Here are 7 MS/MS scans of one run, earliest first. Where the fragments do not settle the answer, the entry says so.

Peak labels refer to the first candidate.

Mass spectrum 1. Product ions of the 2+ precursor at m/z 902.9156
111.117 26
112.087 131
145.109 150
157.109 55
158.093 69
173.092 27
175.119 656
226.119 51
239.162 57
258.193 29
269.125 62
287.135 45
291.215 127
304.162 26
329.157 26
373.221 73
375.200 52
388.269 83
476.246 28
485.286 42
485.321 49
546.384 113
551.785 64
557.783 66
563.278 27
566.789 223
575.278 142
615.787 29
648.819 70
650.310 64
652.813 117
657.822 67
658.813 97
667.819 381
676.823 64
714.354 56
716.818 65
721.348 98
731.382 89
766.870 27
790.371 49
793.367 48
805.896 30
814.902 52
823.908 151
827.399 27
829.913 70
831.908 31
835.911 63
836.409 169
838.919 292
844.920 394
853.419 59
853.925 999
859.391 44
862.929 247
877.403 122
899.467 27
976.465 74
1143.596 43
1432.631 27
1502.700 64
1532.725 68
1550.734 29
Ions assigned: {"y1+": 175.12, "y2+": 304.16, "y3+": 375.20, "y4+": 476.25, "y5+": 563.28, "y6+": 650.31, "y7+": 721.35, "b1+": 258.19, "b2+": 373.22, "b4+": 575.28, "b5+": 731.38, "y1-H2O+": 157.11, "y1-NH3+": 158.09, "y2-NH3+": 287.14, "y8-H3PO4+": 790.37, "y9-H3PO4+": 877.40, "y10-H3PO4+": 976.47, "y11-H3PO4++": 566.79, "y13-H3PO4++": 667.82, "b5-NH3+": 714.35, "b7-H2O+": 899.47, "b14-H3PO4+": 1532.73, "b14-H3PO4++": 766.87, "parent-H3PO4++": 853.93, "internal-TA": 173.09, "imm R-NH3": 112.09, "intact tag": 145.11}
Candidates:
  [iTRAQ4plex]-LDSDRVSS[Phospho]ASSTAER	0.85
  [iTRAQ4plex]-LDSDRVS[Phospho]SASSTAER	0.10
Same sequence; the site is what is uncertain.
Modifications: an iTRAQ 4-plex tag on the N-terminus and phosphorylation on S8
Bond coverage: 11 of 14
From protein: Afadin (Afdn, Q9QZQ1)
Protein positions: 555-569
Residues the ladder does not order: S3-D4, V6-S8

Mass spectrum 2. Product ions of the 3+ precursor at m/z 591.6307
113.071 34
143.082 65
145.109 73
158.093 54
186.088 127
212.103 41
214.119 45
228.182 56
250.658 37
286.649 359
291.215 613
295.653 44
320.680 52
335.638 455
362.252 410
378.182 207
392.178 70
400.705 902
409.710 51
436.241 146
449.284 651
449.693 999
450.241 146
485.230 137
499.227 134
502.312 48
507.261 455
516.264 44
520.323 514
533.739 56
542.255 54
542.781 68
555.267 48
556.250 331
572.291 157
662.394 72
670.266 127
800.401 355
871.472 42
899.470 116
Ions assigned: {"y1+": 291.22, "y2+": 362.25, "y3+": 449.28, "y4+": 520.32, "y6+": 662.39, "b4+": 670.27, "b4++": 335.64, "b5++": 392.18, "b6++": 449.69, "b7++": 499.23, "b8++": 556.25, "y4-H2O+": 502.31, "b4-H3PO4+": 572.29, "b4-H3PO4++": 286.65, "b6-H3PO4+": 800.40, "b6-H3PO4++": 400.71, "b7-H3PO4+": 899.47, "b7-H3PO4++": 450.24, "b8-H3PO4++": 507.26, "b9-H3PO4++": 542.78, "internal-AA": 143.08, "internal-NA-CO": 158.09, "internal-NA": 186.09, "internal-VN": 214.12, "intact tag": 145.11}
Candidates:
  [iTRAQ4plex]-S[Phospho]RSDIDVNAAASAK[iTRAQ4plex]	0.70
  [iTRAQ4plex]-SRS[Phospho]DIDVNAAASAK[iTRAQ4plex]	0.30
Same sequence; the site is what is uncertain.
From protein: CLIP-associating protein 1 (Clasp1, Q80TV8)
Protein positions: 598-611

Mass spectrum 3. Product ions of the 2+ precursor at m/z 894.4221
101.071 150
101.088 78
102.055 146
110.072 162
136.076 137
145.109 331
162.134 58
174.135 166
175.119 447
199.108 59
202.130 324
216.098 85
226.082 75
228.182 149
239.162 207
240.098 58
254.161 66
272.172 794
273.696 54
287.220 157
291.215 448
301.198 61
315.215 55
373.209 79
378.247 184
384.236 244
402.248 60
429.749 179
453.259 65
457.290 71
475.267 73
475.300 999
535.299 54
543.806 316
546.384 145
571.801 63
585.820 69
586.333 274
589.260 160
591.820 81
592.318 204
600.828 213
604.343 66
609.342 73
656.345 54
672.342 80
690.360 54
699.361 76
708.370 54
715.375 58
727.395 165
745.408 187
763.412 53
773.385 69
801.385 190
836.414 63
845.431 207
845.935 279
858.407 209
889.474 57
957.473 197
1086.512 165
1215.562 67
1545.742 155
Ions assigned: {"y1+": 291.22, "y2+": 378.25, "y3+": 475.30, "y4+": 604.34, "y7+": 889.47, "b1+": 202.13, "b2+": 315.22, "b3+": 402.25, "y3-H2O+": 457.29, "y4-H2O+": 586.33, "y5-H2O+": 715.38, "b3-H2O+": 384.24, "b6-H3PO4+": 672.34, "b7-H3PO4+": 801.39, "b8-H3PO4+": 858.41, "b9-H3PO4+": 957.47, "b10-H3PO4+": 1086.51, "b11-H3PO4+": 1215.56, "a1+": 174.14, "a2+": 287.22, "parent-H3PO4++": 845.43, "imm E": 102.06, "intact tag": 145.11, "parent-H3PO4++ M+1": 845.94}
Candidates:
  [iTRAQ4plex]-GISS[Phospho]SNEGVEEPSK[iTRAQ4plex]	0.55
  [iTRAQ4plex]-GISSS[Phospho]NEGVEEPSK[iTRAQ4plex]	0.25
  [iTRAQ4plex]-GIS[Phospho]SSNEGVEEPSK[iTRAQ4plex]	0.15
Same sequence; the site is what is uncertain.
From protein: CDKN2A-interacting protein (Cdkn2aip, Q8BI72)
Protein positions: 122-135

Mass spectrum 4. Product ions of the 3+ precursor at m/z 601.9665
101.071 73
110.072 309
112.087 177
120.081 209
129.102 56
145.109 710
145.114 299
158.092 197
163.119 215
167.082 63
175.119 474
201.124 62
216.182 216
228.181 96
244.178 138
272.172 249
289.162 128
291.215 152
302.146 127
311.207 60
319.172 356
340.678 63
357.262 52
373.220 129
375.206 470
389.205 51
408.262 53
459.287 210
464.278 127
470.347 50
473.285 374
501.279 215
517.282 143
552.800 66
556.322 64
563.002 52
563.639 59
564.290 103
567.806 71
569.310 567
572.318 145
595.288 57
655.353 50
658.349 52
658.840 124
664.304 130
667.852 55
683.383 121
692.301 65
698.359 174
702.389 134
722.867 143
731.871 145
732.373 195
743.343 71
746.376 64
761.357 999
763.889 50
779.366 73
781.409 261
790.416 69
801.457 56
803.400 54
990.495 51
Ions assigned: {"y1+": 175.12, "y3+": 319.17, "y5+": 595.29, "b1+": 244.18, "b2+": 373.22, "b3+": 501.28, "b4+": 572.32, "b6++": 473.29, "y1-NH3+": 158.09, "y3-NH3+": 302.15, "y6-H3PO4+": 664.30, "y7-H3PO4+": 761.36, "y8-H3PO4++": 517.28, "y9-H3PO4++": 567.81, "y12-H3PO4++": 731.87, "b5-H2O+": 655.35, "b6-H2O++": 464.28, "b8-H3PO4++": 556.32, "a1+": 216.18, "parent-H3PO4+++": 569.31, "imm Q": 101.07, "imm R-NH3": 112.09, "imm F": 120.08, "intact tag": 145.11, "y12-H3PO4++ M+1": 732.37}
Candidates:
  [iTRAQ4plex]-VEQATK[iTRAQ4plex]PS[Phospho]FESGR	0.98
Modifications: an iTRAQ 4-plex tag on the N-terminus, an iTRAQ 4-plex tag on K6 and phosphorylation on S8
Bond coverage: 8 of 12
Residues the ladder does not order: T5-K6, P7-S8, F9-E10, S11-G12

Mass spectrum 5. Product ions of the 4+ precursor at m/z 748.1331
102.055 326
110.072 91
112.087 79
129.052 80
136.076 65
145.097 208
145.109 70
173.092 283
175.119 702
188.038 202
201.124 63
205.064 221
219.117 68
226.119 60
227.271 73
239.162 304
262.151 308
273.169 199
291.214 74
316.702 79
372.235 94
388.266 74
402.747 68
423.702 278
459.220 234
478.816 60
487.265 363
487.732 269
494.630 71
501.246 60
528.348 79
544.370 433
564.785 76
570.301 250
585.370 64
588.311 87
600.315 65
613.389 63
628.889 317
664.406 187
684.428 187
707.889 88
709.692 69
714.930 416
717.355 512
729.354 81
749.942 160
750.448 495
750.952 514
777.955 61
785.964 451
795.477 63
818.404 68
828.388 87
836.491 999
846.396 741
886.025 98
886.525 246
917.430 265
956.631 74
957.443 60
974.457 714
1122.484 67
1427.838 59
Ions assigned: {"y1+": 175.12, "y3+": 544.37, "b1+": 273.17, "b2+": 372.24, "b3+": 487.27, "b4+": 588.31, "b5+": 717.36, "b6+": 846.40, "b7+": 917.43, "b8+": 974.46, "y4-H3PO4+": 613.39, "y5-H3PO4+": 684.43, "y6-H3PO4+": 956.63, "y6-H3PO4++": 478.82, "y7-H3PO4++": 528.35, "y8-H3PO4++": 585.37, "y9-H3PO4++": 628.89, "y10-H3PO4++": 664.41, "y11-H3PO4++": 714.93, "y12-H3PO4++": 750.45, "y13-H3PO4++": 785.96, "y14-H3PO4++": 836.49, "y15-H3PO4++": 886.03, "b4-H2O+": 570.30, "b6-H2O+": 828.39, "a6+": 818.40, "internal-TA-CO": 145.10, "internal-TA": 173.09, "internal-VT": 201.12, "internal-GM[Oxidation]": 205.06, "imm E": 102.06, "imm R-NH3": 112.09, "intact tag": 145.11, "y12-H3PO4++ M+1": 750.95}
Candidates:
  [iTRAQ4plex]-QVDTEEAGM[Oxidation]VTAATASNVK[iTRAQ4plex]AS[Phospho]PK[iTRAQ4plex]R	0.99
Modifications: an iTRAQ 4-plex tag on the N-terminus, oxidation on M9, an iTRAQ 4-plex tag on K19, phosphorylation on S21 and an iTRAQ 4-plex tag on K23
Bond coverage: 10 of 23
From protein: PC4 and SFRS1-interacting protein (Psip1, Q99JF8)
Protein positions: 156-179
Residues the ladder does not order: M9-S21, P22-K23

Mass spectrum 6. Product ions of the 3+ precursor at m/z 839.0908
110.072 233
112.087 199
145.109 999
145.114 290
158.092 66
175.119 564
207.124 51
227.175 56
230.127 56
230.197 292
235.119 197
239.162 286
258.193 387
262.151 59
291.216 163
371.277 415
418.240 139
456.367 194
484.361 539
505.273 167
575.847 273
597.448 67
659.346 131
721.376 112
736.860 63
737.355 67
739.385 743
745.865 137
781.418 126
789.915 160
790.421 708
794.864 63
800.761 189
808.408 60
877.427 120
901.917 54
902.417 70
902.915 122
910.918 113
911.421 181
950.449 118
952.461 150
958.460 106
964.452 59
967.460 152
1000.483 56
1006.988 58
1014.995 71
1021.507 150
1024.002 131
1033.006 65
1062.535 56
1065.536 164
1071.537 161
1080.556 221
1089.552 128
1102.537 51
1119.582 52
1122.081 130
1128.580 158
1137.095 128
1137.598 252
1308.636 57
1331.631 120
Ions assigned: {"y1+": 175.12, "y2+": 262.15, "y4+": 418.24, "y5+": 505.27, "y7+": 739.39, "b1+": 258.19, "b2+": 371.28, "b3+": 484.36, "b4+": 597.45, "y1-NH3+": 158.09, "y7-H2O+": 721.38, "y8-H3PO4+": 808.41, "y14-H3PO4++": 745.87, "y17-H3PO4++": 910.92, "y18-H3PO4++": 967.46, "y19-H3PO4++": 1024.00, "y20-H3PO4++": 1080.56, "b20-H3PO4++": 1122.08, "a1+": 230.20, "a3+": 456.37, "internal-PH-CO": 207.12, "internal-LL": 227.18, "internal-PH": 235.12, "imm H": 110.07, "imm R-NH3": 112.09, "intact tag": 145.11, "y17-H3PO4++ M+1": 911.42}
Candidates:
  [iTRAQ4plex]-ILLLSQDRNHTSSS[Phospho]PHSGVSR	0.65
  [iTRAQ4plex]-ILLLSQDRNHT[Phospho]SSSPHSGVSR	0.25
Same sequence; the site is what is uncertain.
From protein: Mitogen-activated protein kinase kinase kinase 3 (Map3k3, Q61084)
Protein positions: 118-138

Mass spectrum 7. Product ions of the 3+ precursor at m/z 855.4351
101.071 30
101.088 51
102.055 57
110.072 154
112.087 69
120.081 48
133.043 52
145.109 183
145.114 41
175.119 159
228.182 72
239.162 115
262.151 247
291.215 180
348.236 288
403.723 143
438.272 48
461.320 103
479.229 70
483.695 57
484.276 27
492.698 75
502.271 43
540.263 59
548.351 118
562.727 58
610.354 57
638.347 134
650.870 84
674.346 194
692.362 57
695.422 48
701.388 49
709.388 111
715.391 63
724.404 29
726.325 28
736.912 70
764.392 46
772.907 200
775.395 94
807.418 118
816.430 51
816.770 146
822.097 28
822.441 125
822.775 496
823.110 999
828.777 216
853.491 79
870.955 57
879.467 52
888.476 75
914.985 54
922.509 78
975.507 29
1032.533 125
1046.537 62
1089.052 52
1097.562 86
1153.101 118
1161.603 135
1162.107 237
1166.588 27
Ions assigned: {"y1+": 291.22, "y2+": 348.24, "y3+": 461.32, "y4+": 548.35, "y5+": 695.42, "y7+": 853.49, "b2+": 438.27, "b4+": 638.35, "b5+": 709.39, "b6++": 403.72, "b10++": 650.87, "b11++": 715.39, "b12++": 772.91, "y8-H3PO4+": 922.51, "y10-H3PO4+": 1166.59, "y15-H3PO4++": 879.47, "y16-H3PO4++": 914.99, "b5-NH3+": 692.36, "b12-NH3++": 764.39, "b13-H3PO4++": 807.42, "a4+": 610.35, "parent-H3PO4+++": 822.78, "imm Q": 101.07, "imm E": 102.06, "imm H": 110.07, "imm R-NH3": 112.09, "imm F": 120.08, "intact tag": 145.11, "parent-H3PO4+++ M+1": 823.11}
Candidates:
  [iTRAQ4plex]-HRAEAPPLQREDS[Phospho]GTFSLGK[iTRAQ4plex]	0.95
Modifications: an iTRAQ 4-plex tag on the N-terminus, phosphorylation on S13 and an iTRAQ 4-plex tag on K20
Bond coverage: 13 of 19
From protein: Interferon-inducible double-stranded RNA-dependent protein kinase activator A (Prkra, Q9WTX2)
Protein positions: 6-25
Residues the ladder does not order: H1-R2, A3-E4, P7-R10, G14-T15

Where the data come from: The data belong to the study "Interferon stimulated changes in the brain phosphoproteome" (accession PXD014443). Species sampled: Mus musculus. Proteolysis was carried out with trypsin. Instrument = Q Exactive.